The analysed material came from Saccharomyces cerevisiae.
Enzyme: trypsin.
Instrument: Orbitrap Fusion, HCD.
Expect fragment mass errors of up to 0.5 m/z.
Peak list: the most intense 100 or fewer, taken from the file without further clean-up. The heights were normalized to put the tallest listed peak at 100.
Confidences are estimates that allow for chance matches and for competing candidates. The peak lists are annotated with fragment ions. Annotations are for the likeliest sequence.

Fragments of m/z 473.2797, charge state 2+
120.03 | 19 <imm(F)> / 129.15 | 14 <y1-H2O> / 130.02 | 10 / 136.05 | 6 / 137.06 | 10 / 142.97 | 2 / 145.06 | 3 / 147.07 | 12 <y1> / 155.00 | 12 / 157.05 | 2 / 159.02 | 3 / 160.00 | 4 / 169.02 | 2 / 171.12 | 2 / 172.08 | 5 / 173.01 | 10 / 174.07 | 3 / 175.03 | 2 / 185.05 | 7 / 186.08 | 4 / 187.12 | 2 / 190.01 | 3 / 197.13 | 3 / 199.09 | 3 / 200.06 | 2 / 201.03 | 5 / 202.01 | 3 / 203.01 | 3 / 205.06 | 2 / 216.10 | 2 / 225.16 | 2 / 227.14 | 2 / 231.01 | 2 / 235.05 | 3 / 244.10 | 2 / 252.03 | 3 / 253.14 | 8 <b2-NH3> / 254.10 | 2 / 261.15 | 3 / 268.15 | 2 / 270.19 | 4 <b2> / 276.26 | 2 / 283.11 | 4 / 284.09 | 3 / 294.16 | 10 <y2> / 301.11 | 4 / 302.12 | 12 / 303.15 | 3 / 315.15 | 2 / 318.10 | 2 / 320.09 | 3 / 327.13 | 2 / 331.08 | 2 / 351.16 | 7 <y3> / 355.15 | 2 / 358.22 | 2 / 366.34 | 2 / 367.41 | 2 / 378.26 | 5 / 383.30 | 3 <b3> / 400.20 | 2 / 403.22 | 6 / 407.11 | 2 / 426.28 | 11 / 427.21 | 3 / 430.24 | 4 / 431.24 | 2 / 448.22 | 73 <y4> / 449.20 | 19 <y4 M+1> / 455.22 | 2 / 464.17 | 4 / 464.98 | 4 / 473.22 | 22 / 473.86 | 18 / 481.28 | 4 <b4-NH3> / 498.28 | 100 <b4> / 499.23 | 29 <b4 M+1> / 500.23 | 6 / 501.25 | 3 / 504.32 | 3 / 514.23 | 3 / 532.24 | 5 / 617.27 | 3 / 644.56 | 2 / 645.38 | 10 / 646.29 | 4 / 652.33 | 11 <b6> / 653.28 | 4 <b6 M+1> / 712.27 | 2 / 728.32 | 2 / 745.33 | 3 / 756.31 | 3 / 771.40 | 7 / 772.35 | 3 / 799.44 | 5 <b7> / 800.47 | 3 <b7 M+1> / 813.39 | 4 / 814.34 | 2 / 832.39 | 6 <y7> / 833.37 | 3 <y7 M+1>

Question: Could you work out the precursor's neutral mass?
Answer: 944.545 Da = 2 × (m/z − 1.00728).

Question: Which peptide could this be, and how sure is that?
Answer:
  IRLDPGFK, almost certain